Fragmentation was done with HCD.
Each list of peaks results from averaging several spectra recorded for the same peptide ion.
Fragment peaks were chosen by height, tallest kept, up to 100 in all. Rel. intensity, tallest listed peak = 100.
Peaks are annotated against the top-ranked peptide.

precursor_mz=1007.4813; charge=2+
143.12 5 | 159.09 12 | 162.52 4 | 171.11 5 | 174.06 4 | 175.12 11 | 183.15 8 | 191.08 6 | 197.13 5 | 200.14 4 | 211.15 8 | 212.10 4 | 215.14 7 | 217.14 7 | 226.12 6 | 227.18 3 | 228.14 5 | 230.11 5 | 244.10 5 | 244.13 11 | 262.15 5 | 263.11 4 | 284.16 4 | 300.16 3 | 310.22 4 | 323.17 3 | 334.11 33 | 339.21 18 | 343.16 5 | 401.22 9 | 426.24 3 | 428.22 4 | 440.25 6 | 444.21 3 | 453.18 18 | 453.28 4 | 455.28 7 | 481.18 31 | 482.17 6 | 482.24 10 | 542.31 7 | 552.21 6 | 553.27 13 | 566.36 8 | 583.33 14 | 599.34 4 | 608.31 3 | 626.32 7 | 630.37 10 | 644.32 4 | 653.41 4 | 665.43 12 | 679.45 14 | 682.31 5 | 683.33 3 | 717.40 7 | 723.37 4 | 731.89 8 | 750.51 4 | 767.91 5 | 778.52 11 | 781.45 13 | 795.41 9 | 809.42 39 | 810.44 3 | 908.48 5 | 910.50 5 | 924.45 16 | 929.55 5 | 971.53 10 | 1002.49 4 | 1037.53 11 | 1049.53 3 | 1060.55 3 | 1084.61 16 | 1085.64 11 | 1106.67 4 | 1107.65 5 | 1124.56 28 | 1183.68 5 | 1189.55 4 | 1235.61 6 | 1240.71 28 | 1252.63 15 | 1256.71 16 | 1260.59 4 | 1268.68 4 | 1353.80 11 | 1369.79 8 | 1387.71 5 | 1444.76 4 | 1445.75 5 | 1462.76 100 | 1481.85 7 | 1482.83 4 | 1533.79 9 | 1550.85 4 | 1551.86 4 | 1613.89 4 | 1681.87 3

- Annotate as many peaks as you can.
  y(1) +R 175.12 | y(2) +S 262.15 | y(4) +GY 482.24 | y(5) +A 553.27 | y(6) +E 682.31 | y(7) +L 795.41 | y(8) +E 924.45 | y(9) +L 1037.53 | y(10) +S 1124.56 | y(11) +Q 1252.63 | y(13) +PL 1462.76 | y(13)++ 731.89 | y(14) +A 1533.79 | b(2) +W[Dioxidation]D 334.11 | b(3) +F 481.18 | b(4) +A 552.21 | y(11)-NH3 1235.61 | y(13)-H2O 1444.76 | y(13)-NH3 1445.75 | y(13)-NH3++ 723.37 | a(1) 191.08 | a(3) 453.18 | int(PL-CO) 183.15 | int(PL) 211.15 | int(DF) 263.11 | int(PLQ) 339.21 | int(PLQS) 426.24 | W immonium 159.09 | b(3) isotope 482.17

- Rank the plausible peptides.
  W[Dioxidation]DFAPLQSLELEAGYSR
P(correct): 0.99